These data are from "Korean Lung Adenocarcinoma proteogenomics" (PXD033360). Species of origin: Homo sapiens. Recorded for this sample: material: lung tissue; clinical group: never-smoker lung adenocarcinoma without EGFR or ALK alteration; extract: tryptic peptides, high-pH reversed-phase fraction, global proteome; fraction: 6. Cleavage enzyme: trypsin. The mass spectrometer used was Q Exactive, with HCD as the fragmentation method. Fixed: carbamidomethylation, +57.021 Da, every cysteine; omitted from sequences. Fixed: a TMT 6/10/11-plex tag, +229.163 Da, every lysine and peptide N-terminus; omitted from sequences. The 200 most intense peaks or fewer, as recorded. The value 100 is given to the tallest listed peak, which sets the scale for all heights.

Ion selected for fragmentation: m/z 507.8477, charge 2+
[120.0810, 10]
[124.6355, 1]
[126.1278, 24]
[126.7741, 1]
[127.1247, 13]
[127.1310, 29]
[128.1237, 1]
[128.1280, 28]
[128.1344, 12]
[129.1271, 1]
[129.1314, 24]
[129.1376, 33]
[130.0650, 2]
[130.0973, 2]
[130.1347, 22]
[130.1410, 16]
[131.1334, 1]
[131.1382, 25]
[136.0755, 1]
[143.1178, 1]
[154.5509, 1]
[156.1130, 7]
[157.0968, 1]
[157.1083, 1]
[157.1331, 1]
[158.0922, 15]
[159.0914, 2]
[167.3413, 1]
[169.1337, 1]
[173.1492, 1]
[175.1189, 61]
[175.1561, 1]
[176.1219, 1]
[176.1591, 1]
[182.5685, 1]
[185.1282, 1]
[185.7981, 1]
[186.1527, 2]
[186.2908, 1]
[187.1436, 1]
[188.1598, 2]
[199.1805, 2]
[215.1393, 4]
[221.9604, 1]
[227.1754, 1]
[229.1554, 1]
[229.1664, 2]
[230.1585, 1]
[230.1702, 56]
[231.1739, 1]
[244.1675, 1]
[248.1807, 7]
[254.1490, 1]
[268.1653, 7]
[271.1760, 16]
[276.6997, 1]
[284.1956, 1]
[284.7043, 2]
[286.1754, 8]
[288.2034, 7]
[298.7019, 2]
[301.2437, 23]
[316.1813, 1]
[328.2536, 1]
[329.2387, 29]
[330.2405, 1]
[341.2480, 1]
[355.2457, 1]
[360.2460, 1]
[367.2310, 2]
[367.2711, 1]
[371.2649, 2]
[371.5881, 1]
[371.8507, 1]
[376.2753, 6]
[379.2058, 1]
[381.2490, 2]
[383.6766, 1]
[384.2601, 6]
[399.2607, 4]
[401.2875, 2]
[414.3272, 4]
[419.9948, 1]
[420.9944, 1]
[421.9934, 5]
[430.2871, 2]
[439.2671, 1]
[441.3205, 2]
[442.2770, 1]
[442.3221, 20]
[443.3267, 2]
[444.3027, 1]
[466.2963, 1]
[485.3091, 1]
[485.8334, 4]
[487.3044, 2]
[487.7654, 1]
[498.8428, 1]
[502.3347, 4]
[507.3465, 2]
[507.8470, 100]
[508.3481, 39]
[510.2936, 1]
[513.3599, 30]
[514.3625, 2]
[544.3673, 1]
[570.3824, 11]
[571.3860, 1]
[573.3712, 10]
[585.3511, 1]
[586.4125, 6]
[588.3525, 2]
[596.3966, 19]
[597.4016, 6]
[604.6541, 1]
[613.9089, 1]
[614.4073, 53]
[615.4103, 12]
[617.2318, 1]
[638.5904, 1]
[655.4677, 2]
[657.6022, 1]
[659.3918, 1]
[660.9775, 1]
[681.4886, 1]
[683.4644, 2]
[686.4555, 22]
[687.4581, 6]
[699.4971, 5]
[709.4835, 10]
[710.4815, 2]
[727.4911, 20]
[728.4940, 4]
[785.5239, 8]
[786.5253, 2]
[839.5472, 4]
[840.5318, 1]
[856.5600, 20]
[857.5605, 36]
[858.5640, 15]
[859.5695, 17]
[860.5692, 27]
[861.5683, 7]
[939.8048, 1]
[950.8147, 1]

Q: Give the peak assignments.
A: 126.1278 = reporter, 127.1247 = reporter, 127.1310 = reporter, 128.1237 = reporter, 128.1280 = reporter, 128.1344 = reporter, 129.1271 = reporter, 129.1314 = reporter, 129.1376 = reporter, 130.1347 = reporter, 130.1410 = reporter, 131.1334 = reporter, 131.1382 = reporter, 157.1083 = y1-H2O, 157.1331 = int IA-CO, 158.0922 = y1-NH3, 175.1189 = y1, 176.1219 = y1 M+1, 185.1282 = int IA, 187.1436 = int TL-CO, 199.1805 = int LL-CO, 215.1393 = int TL, 227.1754 = int LL, 230.1702 = intact tag, 231.1739 = intact tag M+1, 268.1653 = int IAT-H2O, 271.1760 = y2-NH3, 286.1754 = int IAT, 288.2034 = y2, 301.2437 = a1, 329.2387 = b1, 330.2405 = b1 M+1, 384.2601 = y3-NH3, 399.2607 = int IATL, 401.2875 = y3, 414.3272 = a2, 442.3221 = b2, 443.3267 = b2 M+1, 485.3091 = y4-NH3, 498.8428 = precursor-H2O++, 502.3347 = y4, 507.8470 = precursor++, 508.3481 = precursor++ M+1, 513.3599 = b3, 514.3625 = b3 M+1, 573.3712 = y5, 586.4125 = a4, 596.3966 = b4-H2O, 597.4016 = b4-H2O M+1, 614.4073 = b4, 615.4103 = b4 M+1, 686.4555 = y6, 687.4581 = y6 M+1, 699.4971 = a5, 709.4835 = b5-H2O, 710.4815 = b5-H2O M+1, 727.4911 = b5, 728.4940 = b5 M+1

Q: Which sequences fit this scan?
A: VIATLLR
Assignment confidence: 0.90
Other contenders: VLATILR - 0.05

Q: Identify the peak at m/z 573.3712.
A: m/z 573.3712 is assigned as y5, that is, the last 5 residues (ATLLR), charge 1+.

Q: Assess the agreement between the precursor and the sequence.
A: m/z calculated: 507.8473. Resulting error: +0.8 ppm.

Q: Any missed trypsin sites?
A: None were missed.

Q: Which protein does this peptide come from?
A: Lipopolysaccharide-responsive and beige-like anchor protein (LRBA, P50851), residues 821 to 827; the same sequence is also encoded elsewhere (other genes: 1).